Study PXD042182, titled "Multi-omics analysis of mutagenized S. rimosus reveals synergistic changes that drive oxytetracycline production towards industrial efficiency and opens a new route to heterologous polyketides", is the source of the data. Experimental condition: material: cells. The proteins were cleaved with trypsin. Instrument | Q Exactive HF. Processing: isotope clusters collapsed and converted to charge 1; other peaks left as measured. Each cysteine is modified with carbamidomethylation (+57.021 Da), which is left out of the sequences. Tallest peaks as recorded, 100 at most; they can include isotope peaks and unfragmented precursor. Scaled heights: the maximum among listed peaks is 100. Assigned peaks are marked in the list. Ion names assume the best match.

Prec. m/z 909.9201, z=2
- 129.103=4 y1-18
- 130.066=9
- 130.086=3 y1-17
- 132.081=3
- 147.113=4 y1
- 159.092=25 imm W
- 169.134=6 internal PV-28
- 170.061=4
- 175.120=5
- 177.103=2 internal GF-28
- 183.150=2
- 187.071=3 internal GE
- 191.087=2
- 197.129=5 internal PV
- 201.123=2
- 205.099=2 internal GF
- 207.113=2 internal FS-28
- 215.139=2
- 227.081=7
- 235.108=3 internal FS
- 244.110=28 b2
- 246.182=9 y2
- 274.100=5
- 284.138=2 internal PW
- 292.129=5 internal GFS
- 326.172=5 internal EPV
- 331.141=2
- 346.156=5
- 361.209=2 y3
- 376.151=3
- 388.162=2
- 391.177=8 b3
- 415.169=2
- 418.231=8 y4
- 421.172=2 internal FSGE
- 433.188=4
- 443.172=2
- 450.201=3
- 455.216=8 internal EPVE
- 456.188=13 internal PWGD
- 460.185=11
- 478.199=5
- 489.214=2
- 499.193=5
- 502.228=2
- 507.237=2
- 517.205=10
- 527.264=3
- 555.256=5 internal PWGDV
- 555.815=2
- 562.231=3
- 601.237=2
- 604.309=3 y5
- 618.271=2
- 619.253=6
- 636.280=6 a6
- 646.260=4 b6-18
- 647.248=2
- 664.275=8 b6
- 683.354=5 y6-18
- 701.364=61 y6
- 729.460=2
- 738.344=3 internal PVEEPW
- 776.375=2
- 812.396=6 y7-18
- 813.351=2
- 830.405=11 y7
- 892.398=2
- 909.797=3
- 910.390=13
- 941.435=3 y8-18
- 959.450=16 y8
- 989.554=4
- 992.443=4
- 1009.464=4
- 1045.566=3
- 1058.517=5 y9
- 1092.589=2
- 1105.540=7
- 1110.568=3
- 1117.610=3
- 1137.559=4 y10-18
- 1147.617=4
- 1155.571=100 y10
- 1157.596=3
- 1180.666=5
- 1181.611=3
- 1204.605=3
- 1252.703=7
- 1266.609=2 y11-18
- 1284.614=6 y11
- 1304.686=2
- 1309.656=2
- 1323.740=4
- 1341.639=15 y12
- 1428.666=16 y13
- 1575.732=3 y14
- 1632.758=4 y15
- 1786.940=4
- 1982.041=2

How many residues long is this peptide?
Peptide length = 16 residues.

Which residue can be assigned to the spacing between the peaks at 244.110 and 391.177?
Observed difference: 147.067. Matching residue: phenylalanine (F). Residue mass: 147.068.

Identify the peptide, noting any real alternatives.
WGFSGEPVEEPWGDVK [high, 99%]

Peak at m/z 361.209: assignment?
You are looking at y3 at m/z 361.209, which corresponds to the last 3 residues (DVK), charge 1+.

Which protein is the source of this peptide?
DinB superfamily protein (SRIMR7_37165, A0ABY3ZDD3), residues 73 to 88.

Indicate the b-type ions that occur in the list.
b2, b3 and b6.

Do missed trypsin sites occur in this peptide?
No missed cleavages.